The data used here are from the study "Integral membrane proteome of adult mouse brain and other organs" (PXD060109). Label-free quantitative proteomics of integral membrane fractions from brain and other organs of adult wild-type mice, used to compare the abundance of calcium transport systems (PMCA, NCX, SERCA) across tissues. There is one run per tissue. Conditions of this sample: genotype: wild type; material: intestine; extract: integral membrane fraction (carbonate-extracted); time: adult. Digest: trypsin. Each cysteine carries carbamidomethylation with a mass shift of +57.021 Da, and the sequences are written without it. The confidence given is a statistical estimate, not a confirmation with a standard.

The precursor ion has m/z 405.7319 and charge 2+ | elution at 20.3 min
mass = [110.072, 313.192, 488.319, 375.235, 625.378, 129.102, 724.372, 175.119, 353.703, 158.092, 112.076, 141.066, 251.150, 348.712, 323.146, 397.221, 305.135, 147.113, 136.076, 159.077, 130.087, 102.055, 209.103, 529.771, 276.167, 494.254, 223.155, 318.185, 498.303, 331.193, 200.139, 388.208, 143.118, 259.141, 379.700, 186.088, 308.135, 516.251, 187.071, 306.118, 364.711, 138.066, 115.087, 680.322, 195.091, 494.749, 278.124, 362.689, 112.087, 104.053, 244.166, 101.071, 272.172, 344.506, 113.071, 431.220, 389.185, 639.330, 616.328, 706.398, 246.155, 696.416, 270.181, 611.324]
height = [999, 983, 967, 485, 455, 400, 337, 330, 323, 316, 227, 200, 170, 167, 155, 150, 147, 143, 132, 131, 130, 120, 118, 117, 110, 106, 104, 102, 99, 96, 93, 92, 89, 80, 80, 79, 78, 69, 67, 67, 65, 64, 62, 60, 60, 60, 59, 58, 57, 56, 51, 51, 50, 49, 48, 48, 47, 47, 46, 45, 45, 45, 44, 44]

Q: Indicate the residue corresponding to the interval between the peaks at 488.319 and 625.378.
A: The residue matching the gap of 137.059 is histidine (H), residue mass 137.059.

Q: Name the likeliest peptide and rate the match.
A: NAHLVTR - 99%

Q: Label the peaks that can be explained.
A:
- 110.072: Imm-H
- 112.087: Imm-R-NH3
- 158.092: a2
- 175.119: y1
- 186.088: b2
- 209.103: internal AH
- 223.155: internal HL-CO
- 251.150: internal HL
- 259.141: y2-NH3
- 276.167: y2
- 305.135: b3-H2O
- 306.118: b3-NH3
- 313.192: y5++
- 323.146: b3
- 348.712: y6++
- 375.235: y3
- 397.221: precursor-NH3++
- 488.319: y4
- 625.378: y5
- 696.416: y6

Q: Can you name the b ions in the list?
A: b2 and b3.